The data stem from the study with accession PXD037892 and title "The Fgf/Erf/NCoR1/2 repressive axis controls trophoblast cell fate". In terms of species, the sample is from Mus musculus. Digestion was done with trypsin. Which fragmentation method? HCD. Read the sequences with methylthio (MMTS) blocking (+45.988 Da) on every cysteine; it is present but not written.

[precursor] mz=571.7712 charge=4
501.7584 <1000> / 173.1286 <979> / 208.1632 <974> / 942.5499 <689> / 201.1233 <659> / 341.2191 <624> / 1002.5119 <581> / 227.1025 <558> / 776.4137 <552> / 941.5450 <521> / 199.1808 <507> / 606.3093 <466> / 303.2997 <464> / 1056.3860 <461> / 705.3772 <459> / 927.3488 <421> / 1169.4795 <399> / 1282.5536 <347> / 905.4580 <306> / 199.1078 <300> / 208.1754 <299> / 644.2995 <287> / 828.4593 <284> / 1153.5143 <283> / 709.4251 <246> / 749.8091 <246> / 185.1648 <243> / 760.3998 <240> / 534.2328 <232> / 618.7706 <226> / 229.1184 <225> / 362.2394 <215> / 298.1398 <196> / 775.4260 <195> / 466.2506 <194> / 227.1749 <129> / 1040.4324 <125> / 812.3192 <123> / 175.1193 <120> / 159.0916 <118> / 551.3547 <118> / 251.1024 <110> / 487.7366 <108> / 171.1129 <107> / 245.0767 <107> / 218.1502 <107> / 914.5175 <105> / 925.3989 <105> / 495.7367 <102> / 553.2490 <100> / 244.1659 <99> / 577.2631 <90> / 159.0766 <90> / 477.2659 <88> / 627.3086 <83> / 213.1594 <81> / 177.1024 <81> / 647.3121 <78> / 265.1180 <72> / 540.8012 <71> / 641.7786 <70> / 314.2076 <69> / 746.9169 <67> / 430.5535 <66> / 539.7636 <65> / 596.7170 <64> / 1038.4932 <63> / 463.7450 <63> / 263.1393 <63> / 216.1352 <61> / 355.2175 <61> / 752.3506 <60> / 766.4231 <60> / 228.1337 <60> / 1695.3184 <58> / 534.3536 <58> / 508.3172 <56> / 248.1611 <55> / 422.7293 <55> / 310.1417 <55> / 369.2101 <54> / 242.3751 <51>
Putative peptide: LLDRFDYDDEPEAVEDSKK 99%
PTMs: none | Chemical formula: C99H150N24O38 | Calculated mass: 2283.0543 Da | Share of listed intensity explained: 31% | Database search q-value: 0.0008 | From protein: SR-related and CTD-associated factor 4 (Scaf4, Q7TSH6) | Species: Mus musculus | Residues the ladder does not order: D3-D6, Y7-D8, S17-K19
Fragment annotation:
- 501.76: y9^2+
- 1002.51: y9
- 776.41: y7
- 199.18: a2
- 606.31: y5
- 705.38: y6
- 1282.55: b10
- 905.46: y8
- 1153.51: b9
- 760.40: b6
- 534.23: int DRFD
- 362.24: y3
- 298.14: int PEA
- 227.17: b2
- 577.26: b9^2+
- 477.27: y4
- 641.78: b10^2+
- 314.21: a3
- 1038.49: b8